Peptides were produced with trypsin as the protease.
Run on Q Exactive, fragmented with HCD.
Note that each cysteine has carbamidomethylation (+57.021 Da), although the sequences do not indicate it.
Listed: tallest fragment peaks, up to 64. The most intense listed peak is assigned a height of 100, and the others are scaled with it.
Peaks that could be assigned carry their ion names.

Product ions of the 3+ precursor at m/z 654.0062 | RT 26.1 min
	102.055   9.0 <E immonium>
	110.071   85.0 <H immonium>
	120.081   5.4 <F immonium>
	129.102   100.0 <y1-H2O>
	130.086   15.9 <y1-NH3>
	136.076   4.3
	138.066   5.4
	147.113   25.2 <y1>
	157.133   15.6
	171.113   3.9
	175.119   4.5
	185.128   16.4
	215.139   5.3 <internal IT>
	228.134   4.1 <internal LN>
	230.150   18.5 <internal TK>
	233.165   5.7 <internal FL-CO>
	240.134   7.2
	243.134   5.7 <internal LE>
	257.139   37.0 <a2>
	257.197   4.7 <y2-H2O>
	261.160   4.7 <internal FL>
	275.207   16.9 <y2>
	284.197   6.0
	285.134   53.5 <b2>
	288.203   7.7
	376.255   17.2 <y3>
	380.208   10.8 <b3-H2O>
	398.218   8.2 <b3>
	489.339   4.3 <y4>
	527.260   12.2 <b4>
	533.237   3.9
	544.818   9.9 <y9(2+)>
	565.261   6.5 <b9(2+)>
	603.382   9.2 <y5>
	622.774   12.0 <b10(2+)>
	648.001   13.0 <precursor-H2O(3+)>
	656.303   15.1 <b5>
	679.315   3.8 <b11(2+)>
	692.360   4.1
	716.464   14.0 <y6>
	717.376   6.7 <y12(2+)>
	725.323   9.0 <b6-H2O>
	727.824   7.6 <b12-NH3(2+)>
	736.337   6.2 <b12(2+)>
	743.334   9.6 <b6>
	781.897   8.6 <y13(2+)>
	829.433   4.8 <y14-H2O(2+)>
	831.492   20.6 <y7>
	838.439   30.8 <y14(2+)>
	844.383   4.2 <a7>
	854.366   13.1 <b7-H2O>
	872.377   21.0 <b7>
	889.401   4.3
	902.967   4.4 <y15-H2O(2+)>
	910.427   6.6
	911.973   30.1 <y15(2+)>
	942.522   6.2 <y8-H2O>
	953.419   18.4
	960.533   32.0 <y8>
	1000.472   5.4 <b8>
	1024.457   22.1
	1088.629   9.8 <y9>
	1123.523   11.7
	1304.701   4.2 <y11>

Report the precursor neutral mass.
In daltons, 1958.997, from (m/z − 1.00728) × 3.

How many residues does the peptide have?
Residues: 16.

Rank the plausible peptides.
HFLEESEKEDLNITKK, 0.99

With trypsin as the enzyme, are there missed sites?
n = 2; after K8 and K15.

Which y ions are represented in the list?
y1, y2, y3, y4, y5, y6, y7, y8, y9, y11, y12, y13, y14 and y15.